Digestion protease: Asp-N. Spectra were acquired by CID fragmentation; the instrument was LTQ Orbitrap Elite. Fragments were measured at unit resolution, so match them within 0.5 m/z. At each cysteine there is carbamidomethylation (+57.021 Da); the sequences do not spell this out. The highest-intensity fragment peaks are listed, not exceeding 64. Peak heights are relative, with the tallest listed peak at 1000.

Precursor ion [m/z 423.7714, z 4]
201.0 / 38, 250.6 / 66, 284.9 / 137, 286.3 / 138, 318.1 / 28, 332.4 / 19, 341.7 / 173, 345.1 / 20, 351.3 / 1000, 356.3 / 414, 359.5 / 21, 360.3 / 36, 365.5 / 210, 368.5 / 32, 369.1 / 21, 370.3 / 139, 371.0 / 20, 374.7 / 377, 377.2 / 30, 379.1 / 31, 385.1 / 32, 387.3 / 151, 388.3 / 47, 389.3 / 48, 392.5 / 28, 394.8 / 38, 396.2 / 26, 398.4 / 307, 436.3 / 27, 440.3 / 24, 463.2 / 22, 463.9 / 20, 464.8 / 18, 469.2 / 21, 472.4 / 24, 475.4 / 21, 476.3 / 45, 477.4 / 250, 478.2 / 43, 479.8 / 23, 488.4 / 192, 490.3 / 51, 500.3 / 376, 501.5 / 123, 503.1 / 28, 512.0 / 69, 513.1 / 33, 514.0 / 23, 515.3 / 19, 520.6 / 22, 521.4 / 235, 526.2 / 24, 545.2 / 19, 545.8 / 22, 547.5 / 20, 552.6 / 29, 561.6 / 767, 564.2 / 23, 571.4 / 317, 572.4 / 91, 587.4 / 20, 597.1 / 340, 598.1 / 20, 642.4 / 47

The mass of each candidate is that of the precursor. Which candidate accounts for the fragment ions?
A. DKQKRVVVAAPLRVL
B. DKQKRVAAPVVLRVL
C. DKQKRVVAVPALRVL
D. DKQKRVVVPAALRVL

Choose D, DKQKRVVVPAALRVL. Count of matched b and y ions: 16 for A, 13 for B, 17 for C and 19 for D.

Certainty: 99%
Fragment assignments: 351.3: b9^3+, 561.6: b10^2+, 374.7: b10^3+, 500.3: b4 or y4, 597.1: y11^2+ or b11^2+, 571.4: y5, 398.4: y11^3+ or b11^3+, 477.4: b8^2+, 521.4: b14^3+, 488.4: b13^3+, 387.3: y3, 370.3: y7^2+ or y3-17, 286.3: y5^2+, 572.4: y5 isotope, 388.3: y3 isotope, 642.4: y6